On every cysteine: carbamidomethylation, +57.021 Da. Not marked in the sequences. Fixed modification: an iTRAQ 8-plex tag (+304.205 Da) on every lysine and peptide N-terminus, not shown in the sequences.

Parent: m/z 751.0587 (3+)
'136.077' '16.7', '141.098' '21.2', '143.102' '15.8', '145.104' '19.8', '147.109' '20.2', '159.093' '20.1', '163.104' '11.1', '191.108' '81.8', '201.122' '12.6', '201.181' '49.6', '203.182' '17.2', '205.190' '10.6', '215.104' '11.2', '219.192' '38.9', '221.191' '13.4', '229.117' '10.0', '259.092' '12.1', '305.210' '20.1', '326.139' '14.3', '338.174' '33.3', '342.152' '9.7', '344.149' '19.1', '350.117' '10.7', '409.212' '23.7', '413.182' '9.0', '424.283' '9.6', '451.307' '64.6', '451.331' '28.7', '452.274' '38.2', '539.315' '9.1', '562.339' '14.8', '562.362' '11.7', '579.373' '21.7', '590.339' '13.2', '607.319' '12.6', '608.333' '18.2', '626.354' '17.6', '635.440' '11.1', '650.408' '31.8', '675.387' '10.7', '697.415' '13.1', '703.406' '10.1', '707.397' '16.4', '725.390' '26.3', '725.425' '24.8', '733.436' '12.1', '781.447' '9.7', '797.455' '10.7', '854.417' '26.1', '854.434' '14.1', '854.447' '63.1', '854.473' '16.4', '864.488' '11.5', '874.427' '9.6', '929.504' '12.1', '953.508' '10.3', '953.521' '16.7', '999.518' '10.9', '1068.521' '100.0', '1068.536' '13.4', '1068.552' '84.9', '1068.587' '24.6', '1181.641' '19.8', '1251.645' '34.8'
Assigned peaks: 451.307 is y1 | 579.373 is y2 | 650.408 is y3 | 781.447 is y4 | 999.518 is y6 | 452.274 is b1 | 539.315 is b2 | 626.354 is b3 | 725.425 is b4 | 854.447 is b5 | 953.521 is b6 | 1068.552 is b7 | 1181.641 is b8 | 562.339 is y2-NH3 | 864.488 is y5-CH4SO | 608.333 is b3-H2O | 707.397 is b4-H2O | 424.283 is a1 | 697.415 is a4 | 350.117 is AM(ox)M internal | 305.210 is whole tag
Plausible peptides:
  FSSVEVDLAAM(ox)MAQK, uncertain
  FSSVEVDLAAMM(ox)AQK, uncertain
Same sequence; the site is what is uncertain.
Neutral mass: 2250.154 Da

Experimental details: Sample from Arachis hypogaea. The sample: run type: fraction series; material: shell; extract: high-pH reversed-phase peptide fraction; itraq channels: mixed treatment conditions. Enzyme used for proteolysis: trypsin. Data acquired on TripleTOF 5600.